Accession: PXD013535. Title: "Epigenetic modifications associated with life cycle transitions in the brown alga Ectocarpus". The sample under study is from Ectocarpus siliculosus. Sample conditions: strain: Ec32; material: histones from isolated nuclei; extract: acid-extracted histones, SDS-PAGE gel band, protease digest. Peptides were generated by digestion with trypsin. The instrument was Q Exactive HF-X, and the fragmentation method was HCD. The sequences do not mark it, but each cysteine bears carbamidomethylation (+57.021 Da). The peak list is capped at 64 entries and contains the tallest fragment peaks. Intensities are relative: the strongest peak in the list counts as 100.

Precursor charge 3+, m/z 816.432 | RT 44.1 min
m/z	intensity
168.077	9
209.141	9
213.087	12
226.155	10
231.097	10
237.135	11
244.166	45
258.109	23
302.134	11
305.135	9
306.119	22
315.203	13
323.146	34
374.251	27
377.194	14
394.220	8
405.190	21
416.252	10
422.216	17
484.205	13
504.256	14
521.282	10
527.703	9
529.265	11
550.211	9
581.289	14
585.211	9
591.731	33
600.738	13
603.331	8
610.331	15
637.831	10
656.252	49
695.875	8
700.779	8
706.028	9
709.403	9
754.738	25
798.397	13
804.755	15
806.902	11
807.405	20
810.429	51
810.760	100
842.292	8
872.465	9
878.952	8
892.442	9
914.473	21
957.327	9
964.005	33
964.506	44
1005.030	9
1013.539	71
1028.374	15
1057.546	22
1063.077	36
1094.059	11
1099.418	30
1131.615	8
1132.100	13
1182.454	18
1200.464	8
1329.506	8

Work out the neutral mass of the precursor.
2446.274 Da, the result of (m/z minus 1.00728) times 3.

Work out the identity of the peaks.
mz,ion
168.077,b2-H2O
209.141,internal-HV-CO
226.155,y2-H2O
237.135,internal-HV
244.166,y2
305.135,b3-H2O
306.119,b3-NH3
315.203,y3
323.146,b3
394.220,a4
405.190,b4-NH3
416.252,y4
422.216,b4
504.256,b5-NH3
521.282,b5
581.289,b11-NH3++
603.331,b6-NH3
610.331,y6
637.831,b12-NH3++
695.875,b13++
709.403,y7
754.738,y21+++
810.429,precursor-H2O+++
810.760,precursor-NH3+++
872.465,y8
878.952,y16++
914.473,y17++
964.005,y18++
964.506,y18++ isotope
1005.030,y19-NH3++
1013.539,y19++
1057.546,y10
1063.077,y20++
1094.059,b21-NH3++
1131.615,y21++

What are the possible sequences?
QGHVVVATRDDLVGQYVGHTAPK (0.99)